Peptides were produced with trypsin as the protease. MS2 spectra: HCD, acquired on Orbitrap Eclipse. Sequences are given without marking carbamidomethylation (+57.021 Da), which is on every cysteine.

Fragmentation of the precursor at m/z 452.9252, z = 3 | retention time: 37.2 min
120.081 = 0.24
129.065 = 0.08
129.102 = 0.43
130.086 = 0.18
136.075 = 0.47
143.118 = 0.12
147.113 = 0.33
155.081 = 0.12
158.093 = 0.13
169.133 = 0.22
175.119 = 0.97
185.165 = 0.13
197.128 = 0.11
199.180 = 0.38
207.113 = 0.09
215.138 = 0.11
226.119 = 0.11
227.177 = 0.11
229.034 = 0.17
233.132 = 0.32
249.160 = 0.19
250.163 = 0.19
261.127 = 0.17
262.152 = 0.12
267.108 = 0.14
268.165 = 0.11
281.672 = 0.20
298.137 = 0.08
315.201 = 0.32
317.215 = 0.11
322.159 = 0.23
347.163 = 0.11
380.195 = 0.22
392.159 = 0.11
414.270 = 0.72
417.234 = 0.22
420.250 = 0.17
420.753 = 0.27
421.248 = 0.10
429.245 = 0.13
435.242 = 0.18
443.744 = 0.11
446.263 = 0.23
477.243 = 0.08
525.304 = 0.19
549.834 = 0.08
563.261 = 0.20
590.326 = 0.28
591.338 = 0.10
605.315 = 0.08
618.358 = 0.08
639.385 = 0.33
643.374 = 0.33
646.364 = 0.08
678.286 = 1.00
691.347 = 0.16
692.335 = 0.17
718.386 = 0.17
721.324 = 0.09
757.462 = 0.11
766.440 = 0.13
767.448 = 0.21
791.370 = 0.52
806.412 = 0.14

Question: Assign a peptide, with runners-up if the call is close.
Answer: IEHPLQPQPGLK (0.99)

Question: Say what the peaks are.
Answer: y1-18 at 129.102, y1-17 at 130.086, y1 at 147.113, a2 at 215.138, int. PGL at 268.165, y3 at 317.215, b3 at 380.195, y4 at 414.270, b4 at 477.243, y5-17 at 525.304, b5 at 590.326, y6 at 639.385, b6 at 718.386, y7 at 767.448

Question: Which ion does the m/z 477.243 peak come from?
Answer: That's b4 at m/z 477.243, in other words the first 4 residues (IEHP), charge 1+.